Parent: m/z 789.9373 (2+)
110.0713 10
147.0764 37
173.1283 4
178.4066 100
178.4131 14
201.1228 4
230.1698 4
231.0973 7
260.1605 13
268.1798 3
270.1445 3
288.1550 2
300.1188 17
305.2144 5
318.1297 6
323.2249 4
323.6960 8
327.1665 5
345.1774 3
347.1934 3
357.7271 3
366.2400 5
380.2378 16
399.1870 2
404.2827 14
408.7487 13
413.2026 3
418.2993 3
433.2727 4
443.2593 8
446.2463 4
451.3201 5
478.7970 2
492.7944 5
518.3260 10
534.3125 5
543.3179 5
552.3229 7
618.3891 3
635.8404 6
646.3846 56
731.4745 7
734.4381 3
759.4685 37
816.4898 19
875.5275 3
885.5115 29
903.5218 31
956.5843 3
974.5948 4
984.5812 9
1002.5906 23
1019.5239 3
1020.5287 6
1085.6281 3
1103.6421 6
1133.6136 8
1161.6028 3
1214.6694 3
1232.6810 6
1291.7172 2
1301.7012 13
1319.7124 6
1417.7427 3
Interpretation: (tmtpro)-VNQIGSVTESIQ
Confidence in the match: toss-up
Runners-up: (tmtpro)-VNQIGSVTESLQ (toss-up)
Observed mass: 1577.860 Da
Explained peaks, assuming the first:
147.0764  y1
173.1283  internal VT-CO
201.1228  internal VT
231.0973  internal TE
260.1605  y2
270.1445  internal SVT-H2O
288.1550  internal SVT
300.1188  internal TES-H2O
305.2144  tag ion
318.1297  internal TES
345.1774  internal GSVT
347.1934  y3
404.2827  b1
518.3260  b2
618.3891  a3
646.3846  b3
731.4745  a4
759.4685  b4
816.4898  b5
875.5275  a6
885.5115  b6-H2O
903.5218  b6
974.5948  a7
984.5812  b7-H2O
1002.5906  b7
1085.6281  b8-H2O
1103.6421  b8
1214.6694  b9-H2O
1232.6810  b9
1291.7172  a10
1301.7012  b10-H2O
1319.7124  b10

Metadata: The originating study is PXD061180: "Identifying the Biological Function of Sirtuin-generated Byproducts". Organism: Homo sapiens. Sample conditions: strain: HCT116; material: cell lysate; extract: soluble fraction after 48-58 °C heat gradient; multiplexed treatments: water control, O-acetyl-ADP-ribose, ADP-ribose, nicotinamide, NAD, AMP (1 mM each). Digest: trypsin. Instrument: Orbitrap Fusion Lumos, HCD.